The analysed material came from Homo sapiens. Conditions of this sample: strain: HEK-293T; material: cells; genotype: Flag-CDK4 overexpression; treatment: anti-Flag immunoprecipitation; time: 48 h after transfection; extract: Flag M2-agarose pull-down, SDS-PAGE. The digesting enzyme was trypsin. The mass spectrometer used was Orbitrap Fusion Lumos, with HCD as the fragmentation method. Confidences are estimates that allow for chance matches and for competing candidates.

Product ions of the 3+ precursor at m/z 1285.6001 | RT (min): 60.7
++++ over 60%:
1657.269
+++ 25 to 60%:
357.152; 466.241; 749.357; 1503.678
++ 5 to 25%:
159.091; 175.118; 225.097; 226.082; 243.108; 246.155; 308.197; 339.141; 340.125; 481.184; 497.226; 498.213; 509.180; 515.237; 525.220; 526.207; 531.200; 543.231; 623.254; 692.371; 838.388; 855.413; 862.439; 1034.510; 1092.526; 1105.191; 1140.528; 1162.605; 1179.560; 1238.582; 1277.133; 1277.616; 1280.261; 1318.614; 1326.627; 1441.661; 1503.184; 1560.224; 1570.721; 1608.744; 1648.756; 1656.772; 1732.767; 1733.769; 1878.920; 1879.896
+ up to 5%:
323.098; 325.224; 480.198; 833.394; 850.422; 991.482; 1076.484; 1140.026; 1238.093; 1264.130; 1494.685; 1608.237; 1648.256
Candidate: QNNWPPLPSWC[Carbamidomethyl]PVKPC[Propionamide]FYQDFSTEIPADYQR (confidence 0.70)
Labelled peaks:
159.091: imm. W
175.118: y1
225.097: b2-H2O
226.082: b2-NH3
243.108: b2
308.197: internal PPL
325.224: internal PVK
339.141: b3-H2O
340.125: b3-NH3
357.152: b3
466.241: y3
515.237: a4
525.220: b4-H2O
526.207: b4-NH3
531.200: internal PSWC[Carbamidomethyl]
543.231: b4
623.254: b5-NH3
749.357: y6
833.394: b7-NH3
850.422: b7
862.439: y7
991.482: y8
1034.510: b9
1092.526: y9
1140.026: y18++
1140.528: y18++ isotope
1179.560: y10
1238.093: y20++
1326.627: y11
1441.661: y12
1494.685: y24-NH3++
1503.184: y24++
1608.237: y26++
1648.256: y27-NH3++
1648.756: y27-NH3++ isotope
1656.772: y27++
1732.767: y14
1733.769: y14 isotope